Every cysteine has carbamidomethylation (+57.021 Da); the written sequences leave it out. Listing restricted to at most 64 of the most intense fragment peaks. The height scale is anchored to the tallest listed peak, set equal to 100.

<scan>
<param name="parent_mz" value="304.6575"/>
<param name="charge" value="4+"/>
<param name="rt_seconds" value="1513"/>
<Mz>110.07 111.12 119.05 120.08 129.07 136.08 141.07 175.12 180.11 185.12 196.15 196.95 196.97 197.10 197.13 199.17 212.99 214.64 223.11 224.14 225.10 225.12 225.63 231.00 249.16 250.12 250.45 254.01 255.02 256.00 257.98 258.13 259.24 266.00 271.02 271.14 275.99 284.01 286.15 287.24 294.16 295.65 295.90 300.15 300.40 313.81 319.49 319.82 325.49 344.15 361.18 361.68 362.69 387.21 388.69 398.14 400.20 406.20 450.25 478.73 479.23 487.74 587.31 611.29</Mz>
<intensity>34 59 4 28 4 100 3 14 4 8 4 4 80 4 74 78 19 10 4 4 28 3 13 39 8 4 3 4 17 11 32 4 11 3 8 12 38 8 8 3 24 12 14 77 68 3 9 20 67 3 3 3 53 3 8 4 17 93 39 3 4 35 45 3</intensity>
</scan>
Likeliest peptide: QLYSHHFQR
Confidence: 99%
Elemental formula: C55H78N18O14
Theoretical neutral mass: 1214.5945 Da
Precursor error: +5.3 ppm
Matched intensity: 54%
Bonds covered: 6 of 8
Protein: Pre-mRNA-processing factor 39 (PRPF39, Q86UA1)
Position in protein: 238-246
Species: Homo sapiens
Observed mass: 1214.601 Da
Peak annotations:
- imm Y, 136.08
- y6++, 406.20
- precursor-H2O++++, 300.15
- precursor-NH3++++, 300.40
- y7+++, 325.49
- y5++, 362.69
- y4, 587.31
- y3, 450.25
- y7++, 487.74
- imm H, 110.07
- imm F, 120.08
- int(SH), 225.10
- y4++, 294.16
- y1, 175.12
- y3++, 225.63
- y6+++, 271.14
- y2-NH3, 286.15
- y7-NH3++, 479.23
- int(SH-CO), 197.10
- b2-H2O, 224.14
- b2-NH3, 225.12
- b5-H2O, 611.29
- b3-H2O, 387.21
- y7-H2O++, 478.73

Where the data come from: The sample was obtained from Homo sapiens. These are HCD spectra.